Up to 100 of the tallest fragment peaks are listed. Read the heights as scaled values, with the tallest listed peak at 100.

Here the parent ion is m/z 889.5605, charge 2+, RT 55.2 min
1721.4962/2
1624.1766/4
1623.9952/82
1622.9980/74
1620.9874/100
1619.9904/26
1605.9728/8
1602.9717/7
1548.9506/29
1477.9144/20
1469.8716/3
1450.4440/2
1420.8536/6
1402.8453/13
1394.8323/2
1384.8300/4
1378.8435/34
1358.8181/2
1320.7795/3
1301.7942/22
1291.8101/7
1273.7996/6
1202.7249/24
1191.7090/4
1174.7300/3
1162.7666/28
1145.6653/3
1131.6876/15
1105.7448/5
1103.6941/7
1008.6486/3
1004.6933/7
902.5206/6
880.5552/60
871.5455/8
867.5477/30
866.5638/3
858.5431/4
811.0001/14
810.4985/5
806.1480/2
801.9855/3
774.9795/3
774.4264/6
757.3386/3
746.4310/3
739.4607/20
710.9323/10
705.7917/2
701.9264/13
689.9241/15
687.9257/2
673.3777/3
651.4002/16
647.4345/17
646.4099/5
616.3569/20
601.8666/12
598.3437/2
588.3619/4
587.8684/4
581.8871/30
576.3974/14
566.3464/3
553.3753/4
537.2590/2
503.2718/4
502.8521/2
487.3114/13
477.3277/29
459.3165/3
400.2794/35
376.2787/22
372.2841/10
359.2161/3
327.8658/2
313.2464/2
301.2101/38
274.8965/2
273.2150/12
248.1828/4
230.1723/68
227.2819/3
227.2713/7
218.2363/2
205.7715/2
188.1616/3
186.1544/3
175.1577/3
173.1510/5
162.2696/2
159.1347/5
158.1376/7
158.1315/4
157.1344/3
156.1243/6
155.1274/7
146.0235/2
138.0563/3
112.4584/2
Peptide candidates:
#1 [+229.1629]-AVSEGTK[+229.1629]AVTK[+229.1629]: 0.99
Modified residues: a TMT 6/10/11-plex tag on the N-terminus, a TMT 6/10/11-plex tag on K7 and a TMT 6/10/11-plex tag on K11
Explained intensity: 55%
Bonds covered: 10 of 10
Precursor neutral mass: 1777.106 Da
Order not fixed by the main ion series: none
Fragment matches: [(230.17, "cleaved tag"), (273.22, "a1"), (301.21, "b1"), (372.28, "a2"), (376.28, "y1"), (400.28, "b2"), (459.32, "a3"), (477.33, "y2"), (487.31, "b3"), (502.85, "y5^2+"), (553.38, "y6^2+"), (566.35, "b7^2+"), (576.40, "y3"), (581.89, "y7^2+"), (588.36, "a4"), (598.34, "b4-H2O"), (601.87, "b8^2+"), (616.36, "b4"), (646.41, "y8^2+"), (647.43, "y4"), (651.40, "b9^2+"), (673.38, "b5"), (689.92, "y9^2+"), (701.93, "b10^2+"), (739.46, "y10^2+"), (746.43, "a6"), (774.43, "b6"), (880.56, "p-H2O^2+"), (1004.69, "y5"), (1103.69, "a7"), (1105.74, "y6"), (1131.69, "b7"), (1162.77, "y7"), (1174.73, "a8"), (1202.72, "b8"), (1273.80, "y8-H2O"), (1291.81, "y8"), (1301.79, "b9"), (1378.84, "y9"), (1384.83, "b10-H2O"), (1402.85, "b10"), (1477.91, "y10")]

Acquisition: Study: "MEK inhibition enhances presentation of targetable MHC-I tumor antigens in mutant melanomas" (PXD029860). Sample organism: Homo sapiens. Sample details: strain: SK-MEL-28; material: melanoma cells. Protein digestion was performed with trypsin. Run on Orbitrap Exploris 480, fragmented with HCD.